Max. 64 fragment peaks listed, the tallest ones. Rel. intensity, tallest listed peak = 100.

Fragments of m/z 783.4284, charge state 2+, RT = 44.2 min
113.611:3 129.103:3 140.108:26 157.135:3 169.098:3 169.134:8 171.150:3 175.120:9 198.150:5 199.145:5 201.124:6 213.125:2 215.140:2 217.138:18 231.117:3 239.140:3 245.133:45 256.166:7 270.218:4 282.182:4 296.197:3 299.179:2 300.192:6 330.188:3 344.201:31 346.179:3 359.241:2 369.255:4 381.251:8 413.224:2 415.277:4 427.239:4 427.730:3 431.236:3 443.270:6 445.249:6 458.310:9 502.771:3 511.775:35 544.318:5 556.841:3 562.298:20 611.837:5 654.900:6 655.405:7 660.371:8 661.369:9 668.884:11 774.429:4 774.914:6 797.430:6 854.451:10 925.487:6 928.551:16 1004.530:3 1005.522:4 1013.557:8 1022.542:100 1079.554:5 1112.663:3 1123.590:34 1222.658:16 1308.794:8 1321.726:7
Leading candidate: LMVVTPAGHSDVK[+56.0262]R
Estimated confidence: fairly high
Matched intensity: 72%
Bonds covered: 11 of 13
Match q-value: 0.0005
Species: Homo sapiens
Observed mass: 1564.842 Da
Order taken from the database: L1-M2, S10-D11
Ions assigned:
- 175.120: y1
- 359.241: y2
- 458.310: y3
- 660.371: y5
- 797.430: y6
- 854.451: y7
- 427.730: y7(2+)
- 925.487: y8
- 1022.542: y9
- 511.775: y9(2+)
- 1123.590: y10
- 562.298: y10(2+)
- 1222.658: y11
- 611.837: y11(2+)
- 1321.726: y12
- 661.369: y12(2+)
- 245.133: b2
- 344.201: b3
- 443.270: b4
- 544.318: b5
- 1004.530: y9-H2O
- 1005.522: y9-NH3
- 502.771: y9-H2O(2+)
- 217.138: a2
- 415.277: a4
- 774.429: precursor-H2O(2+)
- 774.914: precursor-NH3(2+)
- 169.098: internal-PA
- 171.150: internal-VV-CO
- 199.145: internal-VV
- 201.124: internal-VT
- 231.117: internal-MV
- 282.182: internal-VVT-H2O
- 300.192: internal-VVT
- 330.188: internal-MVV
- 431.236: internal-MVVT

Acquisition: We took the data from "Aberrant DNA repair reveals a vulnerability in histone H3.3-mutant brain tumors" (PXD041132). Organism(s): Homo sapiens. Sample conditions: strain: U2OS; material: cells (histone gel bands from total extract). Cleavage enzyme: trypsin. The measurements used Q Exactive HF as the mass spectrometer and HCD for fragmentation.